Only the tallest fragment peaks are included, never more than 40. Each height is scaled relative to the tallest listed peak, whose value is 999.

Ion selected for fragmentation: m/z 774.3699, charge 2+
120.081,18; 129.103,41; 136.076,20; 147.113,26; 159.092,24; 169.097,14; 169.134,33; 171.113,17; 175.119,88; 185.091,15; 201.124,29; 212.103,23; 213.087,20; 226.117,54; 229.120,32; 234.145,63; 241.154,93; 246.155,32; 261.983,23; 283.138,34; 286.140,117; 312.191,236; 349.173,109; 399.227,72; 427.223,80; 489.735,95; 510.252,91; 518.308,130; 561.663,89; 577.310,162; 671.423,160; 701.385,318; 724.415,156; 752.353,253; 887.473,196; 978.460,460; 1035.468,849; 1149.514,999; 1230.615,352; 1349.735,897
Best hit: GDIINGPEFTEEAR (0.99)
Molecular formula: C66H102N18O25 | Monoisotopic mass: 1546.7264 Da | Mass error: -0.7 ppm | Share of listed intensity explained: 47% | Bond coverage: 7 of 13 | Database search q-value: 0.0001 | Source protein: Phospho-2-dehydro-3-deoxyheptonate aldolase (CHLRE_17g726750v5, A8J6Q7)
Matched peaks: imm. F 120.08, y1 175.12, internal DI-CO 201.12, internal DI 229.12, y2 246.16, b3 286.14, b4 399.23, y8^2+ 489.74, y6 752.35, y8 978.46, y9 1035.47, y10 1149.51

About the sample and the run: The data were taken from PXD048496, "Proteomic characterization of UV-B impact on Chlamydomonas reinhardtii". The sample analysed here came from Chlamydomonas reinhardtii. Conditions of this sample: material: cells, membrane-enriched pellet; treatment: control (UV-B blocked); time: 16 h; medium: High Salt Medium. The digesting enzyme was trypsin. The mass spectrometer used for acquisition was Q Exactive HF.